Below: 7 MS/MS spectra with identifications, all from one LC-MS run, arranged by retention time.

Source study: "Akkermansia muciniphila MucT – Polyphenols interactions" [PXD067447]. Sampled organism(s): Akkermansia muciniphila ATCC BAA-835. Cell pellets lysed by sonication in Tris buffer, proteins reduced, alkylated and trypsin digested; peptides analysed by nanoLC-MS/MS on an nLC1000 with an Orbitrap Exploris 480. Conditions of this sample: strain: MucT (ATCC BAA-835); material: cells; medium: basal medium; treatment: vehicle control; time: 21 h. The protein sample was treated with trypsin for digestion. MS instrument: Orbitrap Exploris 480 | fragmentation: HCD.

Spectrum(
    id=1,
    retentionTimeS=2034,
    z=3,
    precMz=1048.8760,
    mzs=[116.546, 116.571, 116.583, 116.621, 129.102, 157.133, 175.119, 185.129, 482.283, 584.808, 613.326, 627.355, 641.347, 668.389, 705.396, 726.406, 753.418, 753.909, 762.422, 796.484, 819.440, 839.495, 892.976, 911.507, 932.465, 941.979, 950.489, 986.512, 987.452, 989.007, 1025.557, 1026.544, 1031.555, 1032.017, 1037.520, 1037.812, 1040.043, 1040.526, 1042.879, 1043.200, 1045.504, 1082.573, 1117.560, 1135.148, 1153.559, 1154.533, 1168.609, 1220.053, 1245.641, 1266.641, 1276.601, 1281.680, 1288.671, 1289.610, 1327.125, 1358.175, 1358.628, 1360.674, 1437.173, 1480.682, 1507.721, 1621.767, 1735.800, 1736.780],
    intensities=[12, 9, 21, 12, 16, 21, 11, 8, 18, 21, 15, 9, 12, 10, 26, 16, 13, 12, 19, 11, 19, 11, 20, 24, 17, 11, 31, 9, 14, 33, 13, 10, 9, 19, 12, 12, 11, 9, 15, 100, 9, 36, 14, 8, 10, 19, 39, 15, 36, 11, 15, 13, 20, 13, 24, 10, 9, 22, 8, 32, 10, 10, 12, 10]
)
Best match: RGQVNLKDAADIKNNFDYGGEILMGHLR [99%]
Explained peaks: 175.119 [y1], 482.283 [y4], 584.808 [b11++], 613.326 [y5], 641.347 [b12++], 668.389 [b6], 705.396 [b13++], 726.406 [y6], 753.418 [b14-H2O++], 753.909 [b14-NH3++], 762.422 [b14++], 796.484 [b7], 819.440 [b15++], 839.495 [y7], 892.976 [b16++], 911.507 [b8], 932.465 [y16++], 941.979 [b17-NH3++], 950.489 [b17++], 989.007 [y17++], 1025.557 [y9], 1032.017 [b18++], 1037.520 [y18-H2O++], 1042.879 [prec-H2O+++], 1043.200 [prec-NH3+++], 1082.573 [y10], 1117.560 [y20++], 1153.559 [b21++], 1168.609 [b11], 1245.641 [y11], 1266.641 [b23++], 1281.680 [b12], 1360.674 [y12], 1507.721 [y13], 1621.767 [y14], 1735.800 [y15]

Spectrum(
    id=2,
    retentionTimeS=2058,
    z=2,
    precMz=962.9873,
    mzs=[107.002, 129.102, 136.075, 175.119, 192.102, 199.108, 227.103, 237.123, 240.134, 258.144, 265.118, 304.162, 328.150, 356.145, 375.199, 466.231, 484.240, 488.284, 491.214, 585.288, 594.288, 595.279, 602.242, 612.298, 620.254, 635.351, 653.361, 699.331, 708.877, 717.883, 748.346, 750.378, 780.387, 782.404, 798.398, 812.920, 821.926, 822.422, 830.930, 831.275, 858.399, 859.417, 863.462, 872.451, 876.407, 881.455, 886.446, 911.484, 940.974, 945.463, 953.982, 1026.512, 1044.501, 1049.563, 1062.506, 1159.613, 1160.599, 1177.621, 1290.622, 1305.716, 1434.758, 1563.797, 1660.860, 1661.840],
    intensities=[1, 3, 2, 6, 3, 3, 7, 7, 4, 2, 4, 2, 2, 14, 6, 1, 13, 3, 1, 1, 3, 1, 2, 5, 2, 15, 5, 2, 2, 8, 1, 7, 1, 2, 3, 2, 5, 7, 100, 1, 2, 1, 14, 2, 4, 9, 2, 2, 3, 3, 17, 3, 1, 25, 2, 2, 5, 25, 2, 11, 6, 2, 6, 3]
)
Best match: YTPEEKQSVLDFIAER [99%]
Explained peaks: 136.075 [imm(Y)], 175.119 [y1], 199.108 [internal TP], 227.103 [internal PE], 237.123 [a2], 240.134 [internal EK-H2O], 258.144 [internal EK], 265.118 [b2], 304.162 [y2], 328.150 [internal TPE], 356.145 [internal PEE], 375.199 [y3], 484.240 [internal PEEK], 488.284 [y4], 491.214 [b4], 602.242 [b5-H2O], 612.298 [internal PEEKQ], 620.254 [b5], 635.351 [y5], 653.361 [y11++], 699.331 [internal PEEKQS], 708.877 [y12-H2O++], 717.883 [y12++], 748.346 [b6], 750.378 [y6], 782.404 [y13++], 821.926 [y14-H2O++], 822.422 [y14-NH3++], 830.930 [y14++], 858.399 [b7-H2O], 863.462 [y7], 872.451 [y15-H2O++], 876.407 [b7], 881.455 [y15++], 953.982 [prec-H2O++], 1044.501 [b9-H2O], 1049.563 [y9], 1062.506 [b9], 1159.613 [y10-H2O], 1160.599 [y10-NH3], 1177.621 [y10], 1290.622 [b11], 1305.716 [y11], 1434.758 [y12], 1563.797 [y13], 1660.860 [y14]

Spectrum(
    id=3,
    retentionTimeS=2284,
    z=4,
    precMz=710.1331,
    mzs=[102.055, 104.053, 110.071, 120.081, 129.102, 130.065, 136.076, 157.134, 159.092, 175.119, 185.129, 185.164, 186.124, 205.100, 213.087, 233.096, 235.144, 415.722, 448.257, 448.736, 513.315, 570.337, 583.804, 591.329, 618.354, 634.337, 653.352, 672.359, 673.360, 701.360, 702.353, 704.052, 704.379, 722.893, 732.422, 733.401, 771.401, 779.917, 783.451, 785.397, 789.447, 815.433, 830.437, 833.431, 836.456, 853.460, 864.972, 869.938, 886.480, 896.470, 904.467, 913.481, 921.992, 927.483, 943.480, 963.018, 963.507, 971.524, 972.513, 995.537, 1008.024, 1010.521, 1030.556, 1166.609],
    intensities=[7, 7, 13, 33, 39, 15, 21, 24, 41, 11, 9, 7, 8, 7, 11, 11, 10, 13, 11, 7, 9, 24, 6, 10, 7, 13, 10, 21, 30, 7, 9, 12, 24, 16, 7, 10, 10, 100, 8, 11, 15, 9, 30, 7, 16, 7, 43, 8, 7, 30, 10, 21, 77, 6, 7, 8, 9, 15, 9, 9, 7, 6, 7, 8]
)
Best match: YVKGYVWVNGINVGRYWNVGPQLR [99%]
Explained peaks: 136.076 [imm(Y)], 159.092 [imm(W)], 175.119 [y1], 186.124 [internal KG], 235.144 [a2], 448.257 [b4], 448.736 [b7++], 513.315 [y4], 570.337 [y5], 583.804 [b10++], 673.360 [y11++], 722.893 [y12++], 771.401 [y13-NH3++], 779.917 [y13++], 783.451 [y7], 836.456 [y14++], 853.460 [b15++], 864.972 [y15++], 896.470 [b7], 913.481 [y16-NH3++], 921.992 [y16++], 963.018 [y17-NH3++], 971.524 [y17++], 995.537 [b8], 1166.609 [b10]

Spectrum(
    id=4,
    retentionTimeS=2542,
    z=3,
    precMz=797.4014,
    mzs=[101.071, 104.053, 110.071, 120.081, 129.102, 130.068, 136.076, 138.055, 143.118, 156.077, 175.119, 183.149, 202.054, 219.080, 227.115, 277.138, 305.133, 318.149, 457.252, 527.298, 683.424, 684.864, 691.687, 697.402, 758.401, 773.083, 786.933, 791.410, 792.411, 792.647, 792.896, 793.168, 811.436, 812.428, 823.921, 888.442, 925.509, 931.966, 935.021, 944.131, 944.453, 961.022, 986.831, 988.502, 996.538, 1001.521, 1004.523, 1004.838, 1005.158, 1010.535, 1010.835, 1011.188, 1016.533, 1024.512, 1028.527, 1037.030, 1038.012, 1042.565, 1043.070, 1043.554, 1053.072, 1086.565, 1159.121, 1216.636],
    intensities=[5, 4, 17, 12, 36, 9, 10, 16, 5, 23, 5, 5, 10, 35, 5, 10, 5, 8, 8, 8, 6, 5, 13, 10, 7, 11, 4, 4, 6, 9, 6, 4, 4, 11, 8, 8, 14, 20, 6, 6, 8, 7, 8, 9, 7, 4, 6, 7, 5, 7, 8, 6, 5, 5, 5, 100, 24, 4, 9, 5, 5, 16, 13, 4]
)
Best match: AM[Oxidation]VPLSEMFGYSTAIRTLSSGR [90%]
Explained peaks: 104.053 [imm(M)], 120.081 [imm(F)], 136.076 [imm(Y)], 175.119 [y1], 219.080 [b2], 318.149 [b3], 457.252 [internal M[Oxidation]VPL], 684.864 [y13++], 691.687 [y19+++], 758.401 [y14++], 823.921 [y15++], 888.442 [y16++], 931.966 [y17++], 988.502 [y18++], 1037.030 [y19++], 1086.565 [y20++]

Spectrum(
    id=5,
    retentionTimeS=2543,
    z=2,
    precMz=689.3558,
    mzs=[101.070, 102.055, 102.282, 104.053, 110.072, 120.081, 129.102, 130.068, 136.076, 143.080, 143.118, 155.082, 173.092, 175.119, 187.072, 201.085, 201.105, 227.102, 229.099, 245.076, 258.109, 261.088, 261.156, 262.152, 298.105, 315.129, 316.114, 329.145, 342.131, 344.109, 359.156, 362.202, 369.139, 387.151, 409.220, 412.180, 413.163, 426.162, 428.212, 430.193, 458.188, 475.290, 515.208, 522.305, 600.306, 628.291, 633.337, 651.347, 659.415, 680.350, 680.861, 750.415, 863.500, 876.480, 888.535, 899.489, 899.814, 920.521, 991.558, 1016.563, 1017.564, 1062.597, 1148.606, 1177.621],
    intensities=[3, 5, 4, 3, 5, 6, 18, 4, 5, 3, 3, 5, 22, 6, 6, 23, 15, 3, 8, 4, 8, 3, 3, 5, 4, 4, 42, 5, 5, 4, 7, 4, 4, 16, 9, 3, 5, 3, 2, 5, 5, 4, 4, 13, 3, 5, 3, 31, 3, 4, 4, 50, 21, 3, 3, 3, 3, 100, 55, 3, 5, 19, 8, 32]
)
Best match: AEDAAGLVELFSR [99%]
Explained peaks: 102.055 [imm(E)], 120.081 [imm(F)], 173.092 [a2], 175.119 [y1], 187.072 [internal DA], 201.085 [b2], 245.076 [internal ED], 258.109 [internal DAA], 262.152 [y2], 298.105 [b3-H2O], 315.129 [internal DAAG], 316.114 [b3], 359.156 [a4], 369.139 [b4-H2O], 387.151 [b4], 409.220 [y3], 430.193 [a5], 458.188 [b5], 515.208 [b6], 522.305 [y4], 628.291 [b7], 633.337 [y5-H2O], 651.347 [y5], 680.350 [prec-H2O++], 750.415 [y6], 863.500 [y7], 920.521 [y8], 991.558 [y9], 1062.597 [y10], 1177.621 [y11]

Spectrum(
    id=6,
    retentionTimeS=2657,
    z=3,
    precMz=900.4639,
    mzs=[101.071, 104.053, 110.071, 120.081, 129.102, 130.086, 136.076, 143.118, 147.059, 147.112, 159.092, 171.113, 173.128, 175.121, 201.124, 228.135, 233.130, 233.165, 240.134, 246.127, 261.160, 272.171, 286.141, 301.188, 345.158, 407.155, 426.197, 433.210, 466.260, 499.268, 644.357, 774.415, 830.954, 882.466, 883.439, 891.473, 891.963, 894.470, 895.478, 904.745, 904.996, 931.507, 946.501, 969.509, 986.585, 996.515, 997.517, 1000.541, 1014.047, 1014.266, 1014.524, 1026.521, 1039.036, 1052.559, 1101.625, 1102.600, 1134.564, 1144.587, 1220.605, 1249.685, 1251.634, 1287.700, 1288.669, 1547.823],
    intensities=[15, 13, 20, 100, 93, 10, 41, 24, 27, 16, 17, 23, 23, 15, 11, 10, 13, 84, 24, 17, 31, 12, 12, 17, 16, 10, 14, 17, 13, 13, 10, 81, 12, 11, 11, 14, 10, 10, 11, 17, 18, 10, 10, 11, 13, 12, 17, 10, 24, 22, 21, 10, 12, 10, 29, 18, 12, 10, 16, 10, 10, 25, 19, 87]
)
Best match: FLGDYGADLSIPYWDNTAAQKILK [90%]
Explained peaks: 101.071 [imm(Q)], 120.081 [imm(F)], 129.102 [y1-H2O], 130.086 [y1-NH3], 136.076 [imm(Y)], 143.118 [internal LG-CO], 147.112 [y1], 159.092 [imm(W)], 171.113 [internal LG], 173.128 [internal LS-CO], 201.124 [internal LS], 233.165 [a2], 261.160 [b2], 286.141 [internal LGD], 407.155 [internal DYGA], 433.210 [b4], 644.357 [y11++], 774.415 [y13++], 830.954 [y14++], 894.470 [prec-H2O+++], 986.585 [y9], 1052.559 [y19++], 1101.625 [y10], 1134.564 [b11-H2O], 1220.605 [b22++], 1287.700 [y11], 1547.823 [y13]

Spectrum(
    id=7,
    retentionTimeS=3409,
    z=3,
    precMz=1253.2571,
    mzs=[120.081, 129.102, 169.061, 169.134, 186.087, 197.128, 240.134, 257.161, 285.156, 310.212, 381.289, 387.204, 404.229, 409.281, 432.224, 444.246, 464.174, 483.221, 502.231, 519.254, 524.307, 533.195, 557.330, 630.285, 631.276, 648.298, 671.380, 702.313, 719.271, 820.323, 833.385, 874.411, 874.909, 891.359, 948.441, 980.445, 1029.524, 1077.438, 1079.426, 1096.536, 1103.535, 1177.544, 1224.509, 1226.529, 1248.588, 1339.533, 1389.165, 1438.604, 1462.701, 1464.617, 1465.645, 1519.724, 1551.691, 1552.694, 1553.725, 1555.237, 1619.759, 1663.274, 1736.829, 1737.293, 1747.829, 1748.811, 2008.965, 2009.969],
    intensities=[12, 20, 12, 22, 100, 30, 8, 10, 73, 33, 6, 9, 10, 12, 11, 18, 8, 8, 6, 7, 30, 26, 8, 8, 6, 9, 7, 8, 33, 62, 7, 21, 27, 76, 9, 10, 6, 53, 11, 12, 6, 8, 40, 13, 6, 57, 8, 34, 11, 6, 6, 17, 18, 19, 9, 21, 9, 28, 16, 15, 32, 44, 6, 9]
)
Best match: ANVFSEANFEDEVLKSDIPVLVDFWATWCGPCR [90%]
Explained peaks: 120.081 [imm(F)], 169.061 [b2-NH3], 186.087 [b2], 257.161 [a3], 285.156 [b3], 310.212 [internal IPV], 404.229 [a4], 409.281 [internal PVLV], 432.224 [b4], 444.246 [internal LKSD], 502.231 [b5-NH3], 519.254 [b5], 524.307 [internal PVLVD], 630.285 [b6-H2O], 631.276 [b6-NH3], 648.298 [b6], 671.380 [internal PVLVDF], 702.313 [b7-NH3], 833.385 [b8], 948.441 [b17++], 980.445 [b9], 1224.509 [b11], 1226.529 [y10], 1553.725 [y13], 1737.293 [y30++], 2008.965 [b18], 2009.969 [b18 M+1]